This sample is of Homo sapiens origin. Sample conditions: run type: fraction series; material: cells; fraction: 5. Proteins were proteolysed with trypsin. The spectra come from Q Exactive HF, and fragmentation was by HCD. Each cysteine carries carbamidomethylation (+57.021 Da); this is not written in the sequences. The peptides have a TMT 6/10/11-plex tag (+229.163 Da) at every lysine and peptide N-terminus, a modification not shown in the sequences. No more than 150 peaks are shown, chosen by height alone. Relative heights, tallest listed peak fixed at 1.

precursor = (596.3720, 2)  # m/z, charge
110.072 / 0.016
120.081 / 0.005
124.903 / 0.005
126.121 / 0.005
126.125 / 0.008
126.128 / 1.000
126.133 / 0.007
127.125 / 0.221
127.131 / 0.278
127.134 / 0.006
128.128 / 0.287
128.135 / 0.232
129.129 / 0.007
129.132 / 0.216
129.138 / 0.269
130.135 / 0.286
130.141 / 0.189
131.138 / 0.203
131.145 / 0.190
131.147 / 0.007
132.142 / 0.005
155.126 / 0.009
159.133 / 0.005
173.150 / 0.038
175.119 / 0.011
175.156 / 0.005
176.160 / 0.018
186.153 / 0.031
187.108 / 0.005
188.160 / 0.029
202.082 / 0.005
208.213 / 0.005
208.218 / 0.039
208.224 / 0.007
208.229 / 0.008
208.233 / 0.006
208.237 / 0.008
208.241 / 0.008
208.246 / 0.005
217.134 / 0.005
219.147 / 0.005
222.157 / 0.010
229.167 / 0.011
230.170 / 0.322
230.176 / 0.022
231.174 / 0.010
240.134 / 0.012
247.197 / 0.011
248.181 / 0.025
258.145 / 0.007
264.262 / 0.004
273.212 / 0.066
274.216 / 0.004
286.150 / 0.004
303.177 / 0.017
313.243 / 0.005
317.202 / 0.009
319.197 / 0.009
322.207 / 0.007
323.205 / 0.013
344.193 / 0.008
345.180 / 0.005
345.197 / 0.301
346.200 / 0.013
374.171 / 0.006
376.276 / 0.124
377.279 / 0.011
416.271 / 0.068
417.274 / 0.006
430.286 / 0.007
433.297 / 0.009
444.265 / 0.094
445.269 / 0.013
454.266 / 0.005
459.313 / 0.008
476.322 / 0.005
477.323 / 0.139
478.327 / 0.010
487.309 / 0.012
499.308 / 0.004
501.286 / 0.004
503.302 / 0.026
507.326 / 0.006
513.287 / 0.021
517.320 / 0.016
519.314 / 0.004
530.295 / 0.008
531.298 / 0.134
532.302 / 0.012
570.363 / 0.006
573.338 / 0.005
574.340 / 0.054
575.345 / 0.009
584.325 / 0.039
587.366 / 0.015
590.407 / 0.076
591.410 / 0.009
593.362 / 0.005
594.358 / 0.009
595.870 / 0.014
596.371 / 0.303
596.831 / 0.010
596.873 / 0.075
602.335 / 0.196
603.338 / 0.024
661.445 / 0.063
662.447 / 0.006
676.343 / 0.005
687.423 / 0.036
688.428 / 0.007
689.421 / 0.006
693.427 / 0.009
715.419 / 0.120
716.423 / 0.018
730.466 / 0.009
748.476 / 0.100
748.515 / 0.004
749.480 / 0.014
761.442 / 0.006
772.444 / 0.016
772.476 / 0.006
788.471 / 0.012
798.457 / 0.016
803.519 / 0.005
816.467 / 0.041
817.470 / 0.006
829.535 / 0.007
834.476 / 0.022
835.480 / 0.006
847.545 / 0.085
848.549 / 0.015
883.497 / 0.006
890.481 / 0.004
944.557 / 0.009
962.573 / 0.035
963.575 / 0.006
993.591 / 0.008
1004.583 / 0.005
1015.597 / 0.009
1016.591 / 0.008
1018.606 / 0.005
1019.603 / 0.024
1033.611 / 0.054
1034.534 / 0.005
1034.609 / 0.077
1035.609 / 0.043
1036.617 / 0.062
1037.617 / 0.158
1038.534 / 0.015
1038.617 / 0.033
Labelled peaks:
376.276 y1
477.323 y2
590.407 y3
661.445 y4
748.476 y5
847.545 y6
345.197 b1
444.265 b2
531.298 b3
602.335 b4
715.419 b5
816.467 b6
459.313 y2-18
730.466 y5-18
829.535 y6-18
513.287 b3-18
584.325 b4-18
798.457 b6-18
317.202 a1
416.271 a2
503.302 a3
574.340 a4
687.423 a5
788.471 a6
587.366 precursor-18^2
596.371 precursor^2
187.108 internal VS
240.134 internal VSA-18
258.145 internal VSA
230.170 cleaved tag
126.121 reporter
126.125 reporter
126.128 reporter
126.133 reporter
127.125 reporter
127.131 reporter
127.134 reporter
128.128 reporter
128.135 reporter
129.129 reporter
129.132 reporter
129.138 reporter
130.135 reporter
130.141 reporter
131.138 reporter
131.145 reporter
131.147 reporter
132.142 reporter 13C
231.174 cleaved tag 13C
346.200 b1 13C
377.279 y1 13C
417.274 a2 13C
445.269 b2 13C
478.327 y2 13C
532.302 b3 13C
575.345 a4 13C
591.410 y3 13C
596.873 precursor^2 13C
603.338 b4 13C
662.447 y4 13C
688.428 a5 13C
716.423 b5 13C
749.480 y5 13C
817.470 b6 13C
848.549 y6 13C
Best match: DVSALTK
Probability: 0.99
Modified residues: only the fixed ones | Calculated monoisotopic mass: 1190.7276 Da | Share of listed intensity explained: 83% | From protein: RNA-binding protein PNO1 (PNO1, Q9NRX1) | Protein's organism: Homo sapiens | Measured neutral mass: 1190.729 Da | Order not shown by the fragments: none